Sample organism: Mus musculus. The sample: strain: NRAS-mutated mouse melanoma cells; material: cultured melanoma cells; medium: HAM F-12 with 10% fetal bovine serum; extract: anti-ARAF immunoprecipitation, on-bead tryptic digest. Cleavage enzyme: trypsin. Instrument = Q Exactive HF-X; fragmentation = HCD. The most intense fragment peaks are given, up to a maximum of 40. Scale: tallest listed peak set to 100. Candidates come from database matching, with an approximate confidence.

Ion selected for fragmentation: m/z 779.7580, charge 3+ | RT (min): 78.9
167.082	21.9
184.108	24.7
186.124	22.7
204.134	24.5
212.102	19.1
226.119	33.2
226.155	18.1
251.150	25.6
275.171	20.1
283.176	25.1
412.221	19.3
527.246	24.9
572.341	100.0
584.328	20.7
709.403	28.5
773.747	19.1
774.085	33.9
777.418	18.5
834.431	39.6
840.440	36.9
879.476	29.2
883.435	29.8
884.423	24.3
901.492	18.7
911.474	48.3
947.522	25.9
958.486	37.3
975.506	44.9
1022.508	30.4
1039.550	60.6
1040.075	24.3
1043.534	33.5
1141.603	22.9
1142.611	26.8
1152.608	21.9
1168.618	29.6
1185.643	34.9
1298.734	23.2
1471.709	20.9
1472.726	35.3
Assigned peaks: 204.134: y2 +GK, 275.171: y3 +A, 572.341: y6 +PSL, 709.403: y7 +H, 840.440: y8 +M, 911.474: y9 +A, 1039.550: y10 +Q, 1152.608: y11 +I, 975.506: b8, 1185.643: b10 +PL, 1298.734: b11 +I, 186.124: y2-H2O, 1022.508: y10-NH3, 958.486: b8-NH3, 1168.618: b10-NH3, 584.328: b10-H2O²⁺, 773.747: p-H2O³⁺, 774.085: p-NH3³⁺
Candidate sequences:
1. QMLGERLFPLIQAMHPSLAGK 90%
Modified residues: none | Elemental formula: C105H173N29O27S2 | Share of listed intensity explained: 53% | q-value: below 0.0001 | Taxon: Mus musculus | Precursor neutral mass: 2336.252 Da | Order not shown by the fragments: Q1-F8, P9-L10, P16-L18, G20-K21
Probable second peptide in the scan: AYLRDFIYVSQDPKDQLLLGPTYATPK (4+), giving 777.418: y7, 834.431: y8, 879.476: b7, 947.522: y9, 1141.603: b9